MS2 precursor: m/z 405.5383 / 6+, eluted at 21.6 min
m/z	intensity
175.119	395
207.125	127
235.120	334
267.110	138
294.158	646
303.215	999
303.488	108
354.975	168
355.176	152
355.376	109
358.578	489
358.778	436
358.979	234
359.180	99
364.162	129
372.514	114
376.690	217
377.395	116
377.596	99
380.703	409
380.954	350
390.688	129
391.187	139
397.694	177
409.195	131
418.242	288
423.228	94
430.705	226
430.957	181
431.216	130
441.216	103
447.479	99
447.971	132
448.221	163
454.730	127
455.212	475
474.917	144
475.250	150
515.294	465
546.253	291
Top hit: DHRHPHEPHEHGRPPPPDKR
Conf.: 90%
Lower-ranked matches: nothing close
Modified residues: none | Formula: C104H154N40O29 | Mass error: +2.3 ppm | Matched intensity: 39% | Backbone bonds with an ion: 9 of 19 | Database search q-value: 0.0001 | Source protein: Histidine-rich glycoprotein (EGK_11809, G7MJ28) | Position in protein: 286-305 | Organism: Macaca mulatta
Assignments: y1 (175.119), y2 (303.215), y3 (418.242), y4 (515.294), y12 3+ (474.917), b3 (409.195), b4 (546.253), b6 2+ (390.688), b7 2+ (455.212), b3-H2O (391.187), PHE internal (364.162), y12 3+ iso1 (475.250)

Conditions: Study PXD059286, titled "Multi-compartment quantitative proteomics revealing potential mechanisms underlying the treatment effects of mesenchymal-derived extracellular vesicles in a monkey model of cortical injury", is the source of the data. Derived from Macaca mulatta. Experimental condition: material: depleted plasma; health: cortical injury of primary motor cortex; time: 14 days after injury (before second infusion). The sample was digested using trypsin. Spectra from Orbitrap Fusion Lumos, fragmentation method HCD.